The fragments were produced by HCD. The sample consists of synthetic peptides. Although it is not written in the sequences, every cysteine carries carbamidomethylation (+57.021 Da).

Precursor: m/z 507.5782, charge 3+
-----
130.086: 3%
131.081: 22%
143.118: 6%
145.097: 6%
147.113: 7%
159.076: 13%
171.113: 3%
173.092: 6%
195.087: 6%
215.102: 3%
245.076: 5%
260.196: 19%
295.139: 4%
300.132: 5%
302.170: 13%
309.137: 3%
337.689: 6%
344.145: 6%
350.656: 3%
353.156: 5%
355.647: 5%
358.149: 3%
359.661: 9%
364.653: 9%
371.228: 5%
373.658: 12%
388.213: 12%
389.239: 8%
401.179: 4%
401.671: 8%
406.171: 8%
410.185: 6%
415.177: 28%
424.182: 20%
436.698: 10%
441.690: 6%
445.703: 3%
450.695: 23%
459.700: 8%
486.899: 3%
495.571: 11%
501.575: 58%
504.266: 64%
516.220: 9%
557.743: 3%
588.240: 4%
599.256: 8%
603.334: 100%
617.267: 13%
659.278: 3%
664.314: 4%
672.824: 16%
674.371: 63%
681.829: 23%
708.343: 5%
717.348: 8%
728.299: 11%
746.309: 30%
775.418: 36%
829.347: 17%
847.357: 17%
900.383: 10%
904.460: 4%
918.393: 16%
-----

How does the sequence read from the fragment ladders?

The precursor appears at m/z 507.5782 with charge 3+; its neutral mass is 1519.713 Da.

In the y series, reading runs from the C-terminus and begins at water plus a proton (19.018):
y1 147.113: +128.095 = K
y2 260.196: +113.083 = L/I
y3 389.239: +129.043 = E
y4 504.266: +115.027 = D
y5 603.334: +99.068 = V
y6 674.371: +71.037 = A
y7 775.418: +101.047 = T
y8 904.460: +129.042 = E
What remains between the final y ion and the whole peptide (MH+)? 616.26 = residues not identified by this step

b ladder (N-terminus first), start = proton (1.007):
b2 159.076: +158.069 = a gap that may be A + S, or G + T (this step gives no order)
b4 353.156: +194.080 = a gap that may be G + H (this step gives no order)
b5 516.220: +163.064 = Y
b6 617.267: +101.047 = T
b7 746.309: +129.042 = E
b8 847.357: +101.048 = T
b9 918.393: +71.036 = A

Sequence with mass gaps: {158.069}{194.080}YTETAVDELK. Each L may be isoleucine.

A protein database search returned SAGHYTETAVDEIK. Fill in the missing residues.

158.069: SA, 158.069 by calculation
194.080: GH, 194.080 by calculation
The whole peptide comes to 1519.715 Da, against 1519.713 measured.

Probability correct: 99%
Ion assignments:
y1 +K	147.113
y2 +I	260.196
y3 +E	389.239
y4 +D	504.266
y5 +V	603.334
y5^2	302.170
y6 +A	674.371
y6^2	337.689
y7 +T	775.418
y7^2	388.213
y8 +E	904.460
y12^2	681.829
y13^2 +A	717.348
b2 +SA	159.076
b4 +GH	353.156
b5 +Y	516.220
b6 +T	617.267
b6^2	309.137
b7 +E	746.309
b7^2	373.658
b8 +T	847.357
b8^2	424.182
b9 +A	918.393
b9^2	459.700
y1-NH3	130.086
y3-H2O	371.228
y12-H2O^2	672.824
y13-H2O^2	708.343
b6-H2O	599.256
b6-H2O^2	300.132
b7-H2O	728.299
b7-H2O^2	364.653
b8-H2O	829.347
b8-H2O^2	415.177
b9-H2O	900.383
b9-H2O^2	450.695
b11-H2O^2	557.743
a2	131.081
parent-H2O^3	501.575
AV-CO internal	143.118
TA-CO internal	145.097
AV internal	171.113
TA internal	173.092
GH internal	195.087
VD internal	215.102
DE internal	245.076
VDE internal	344.145
GHY internal	358.149